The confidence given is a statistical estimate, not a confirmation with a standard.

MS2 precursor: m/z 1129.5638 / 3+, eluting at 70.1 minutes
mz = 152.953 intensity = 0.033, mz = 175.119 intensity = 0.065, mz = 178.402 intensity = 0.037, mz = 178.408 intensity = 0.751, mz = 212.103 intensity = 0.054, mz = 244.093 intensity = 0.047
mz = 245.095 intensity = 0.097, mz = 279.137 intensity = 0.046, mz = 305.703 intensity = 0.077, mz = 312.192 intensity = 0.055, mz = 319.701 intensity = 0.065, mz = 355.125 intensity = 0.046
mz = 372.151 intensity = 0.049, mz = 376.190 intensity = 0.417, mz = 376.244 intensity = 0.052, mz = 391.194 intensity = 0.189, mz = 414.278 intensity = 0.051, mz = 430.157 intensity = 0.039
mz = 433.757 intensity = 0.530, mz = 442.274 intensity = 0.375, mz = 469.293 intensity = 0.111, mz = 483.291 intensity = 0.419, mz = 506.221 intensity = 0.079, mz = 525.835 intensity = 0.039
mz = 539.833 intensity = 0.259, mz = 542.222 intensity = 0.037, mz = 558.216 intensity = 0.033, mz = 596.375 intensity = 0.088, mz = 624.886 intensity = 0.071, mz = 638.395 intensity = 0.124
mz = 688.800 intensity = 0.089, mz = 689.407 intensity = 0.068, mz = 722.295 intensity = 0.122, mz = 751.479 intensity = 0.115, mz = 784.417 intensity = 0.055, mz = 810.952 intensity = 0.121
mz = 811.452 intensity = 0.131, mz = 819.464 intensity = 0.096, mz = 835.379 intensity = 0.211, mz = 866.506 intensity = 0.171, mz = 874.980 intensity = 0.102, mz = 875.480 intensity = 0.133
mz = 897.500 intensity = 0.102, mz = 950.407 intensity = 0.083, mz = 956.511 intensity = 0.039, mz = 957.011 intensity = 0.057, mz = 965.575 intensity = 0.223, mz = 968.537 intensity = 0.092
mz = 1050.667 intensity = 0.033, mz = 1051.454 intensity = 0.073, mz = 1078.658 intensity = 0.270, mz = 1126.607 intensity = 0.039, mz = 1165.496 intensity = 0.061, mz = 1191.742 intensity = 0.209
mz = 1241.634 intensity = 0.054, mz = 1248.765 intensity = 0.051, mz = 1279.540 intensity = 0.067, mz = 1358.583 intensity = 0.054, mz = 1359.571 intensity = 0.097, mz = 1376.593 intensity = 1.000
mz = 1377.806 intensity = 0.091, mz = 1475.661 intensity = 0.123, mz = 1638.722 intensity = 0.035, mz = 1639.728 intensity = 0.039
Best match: [TMTpro]-HPVIDVLLGEQDQYVPNNTDLSEDSER - 99%
Chemical formula: C139[13C]7H229N37[15N]2O53
Precursor error: +2.9 ppm
Backbone bonds with an ion: 22 of 26
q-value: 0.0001
Organism: Homo sapiens
Observed mass: 3385.670 Da
Fragment assignments: 1376.593 = y12; 433.757 = b5 2+; 483.291 = b6 2+; 442.274 = b1; 1078.658 = b7; 539.833 = b7 2+; 965.575 = b6; 835.379 = y7; 1191.742 = b8; 391.194 = y3; 866.506 = b5; 875.480 = b13 2+ iso1; 811.452 = b12 2+ iso1; 638.395 = b3; 1475.661 = y13; 722.295 = y6; 810.952 = b12 2+; 751.479 = b4; 874.980 = b13 2+; 1359.571 = y12-NH3; 1377.806 = b10; 688.800 = y12 2+; 596.375 = b8 2+; 950.407 = y8; 506.221 = y4; 1051.454 = y9; 624.886 = b9 2+; 689.407 = b10 2+; 1279.540 = y11; 319.701 = b3 2+; 175.119 = y1; 1165.496 = y10; 957.011 = b14 2+ iso1; 1358.583 = y12-H2O; 212.103 = int PN; 376.244 = b4 2+; 414.278 = a1; 1248.765 = b9; 372.151 = int QDQ; 244.093 = int QD; 430.157 = int GEQD; 1639.728 = y14 iso1; 956.511 = b14 2+; 542.222 = int PNNTD; 1638.722 = y14; 1050.667 = a7

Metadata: Sample organism: Homo sapiens. The peptides result from digestion with trypsin. Data were collected with HCD fragmentation on Orbitrap Fusion Lumos.